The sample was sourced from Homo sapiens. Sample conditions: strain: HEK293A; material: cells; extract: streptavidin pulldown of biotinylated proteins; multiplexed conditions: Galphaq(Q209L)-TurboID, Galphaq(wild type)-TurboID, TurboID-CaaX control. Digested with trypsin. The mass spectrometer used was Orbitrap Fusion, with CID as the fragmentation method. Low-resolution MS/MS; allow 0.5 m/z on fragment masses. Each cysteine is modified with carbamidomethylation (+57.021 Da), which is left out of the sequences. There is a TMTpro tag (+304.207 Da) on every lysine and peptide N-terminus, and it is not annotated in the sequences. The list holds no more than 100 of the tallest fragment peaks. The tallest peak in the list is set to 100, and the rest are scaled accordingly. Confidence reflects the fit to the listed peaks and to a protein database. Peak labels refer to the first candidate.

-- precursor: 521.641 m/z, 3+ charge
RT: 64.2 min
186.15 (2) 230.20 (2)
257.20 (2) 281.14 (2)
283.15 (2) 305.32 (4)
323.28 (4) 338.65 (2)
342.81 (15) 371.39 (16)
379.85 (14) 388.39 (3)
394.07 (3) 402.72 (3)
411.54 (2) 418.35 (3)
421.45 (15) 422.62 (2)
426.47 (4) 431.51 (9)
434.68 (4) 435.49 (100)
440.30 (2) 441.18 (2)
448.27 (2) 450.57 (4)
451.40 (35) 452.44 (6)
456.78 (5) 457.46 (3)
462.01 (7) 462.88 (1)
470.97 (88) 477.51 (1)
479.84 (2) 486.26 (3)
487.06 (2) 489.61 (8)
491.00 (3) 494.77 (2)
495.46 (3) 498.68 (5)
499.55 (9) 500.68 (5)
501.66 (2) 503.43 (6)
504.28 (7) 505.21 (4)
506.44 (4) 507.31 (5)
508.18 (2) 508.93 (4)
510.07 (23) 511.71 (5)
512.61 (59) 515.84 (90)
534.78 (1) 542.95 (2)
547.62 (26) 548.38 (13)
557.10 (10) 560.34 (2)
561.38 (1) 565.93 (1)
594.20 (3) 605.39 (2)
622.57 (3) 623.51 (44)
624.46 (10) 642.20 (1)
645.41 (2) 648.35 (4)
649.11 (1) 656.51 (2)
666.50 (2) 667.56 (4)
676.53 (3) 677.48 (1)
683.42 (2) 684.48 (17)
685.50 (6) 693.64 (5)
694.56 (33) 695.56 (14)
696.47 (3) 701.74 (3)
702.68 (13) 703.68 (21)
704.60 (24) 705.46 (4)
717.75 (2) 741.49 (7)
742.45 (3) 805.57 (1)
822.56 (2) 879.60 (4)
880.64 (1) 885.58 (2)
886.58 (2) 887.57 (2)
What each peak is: y1 +K = 451.40, y3 +TA = 623.51, y4 +A = 694.56, y5 +Q = 822.56, y6 +G = 879.60, y7^2 +H = 508.93, b1 +L = 418.35, b3 +EH = 684.48, b3^2 = 342.81, b4 +G = 741.49, b4^2 = 371.39, b5^2 +Q = 435.49, b6^2 +A = 470.97, b8^2 +TA = 557.10, y6-H2O^2 = 431.51, b7-H2O^2 = 512.61, p-H2O^3 = 515.84, y1 isotope = 452.44, y3 isotope = 624.46, b3 isotope = 685.50, y4 isotope = 695.56, b4 isotope = 742.45, y6 isotope = 880.64
Matches:
1) LEHGQATAK (prob. 0.98)
PTMs: only the fixed ones
Elemental formula: C56[13C]14H117N15[15N]4O20
Intensity explained: 62%
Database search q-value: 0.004
Protein's organism: Homo sapiens
Measured neutral mass: 1561.901 Da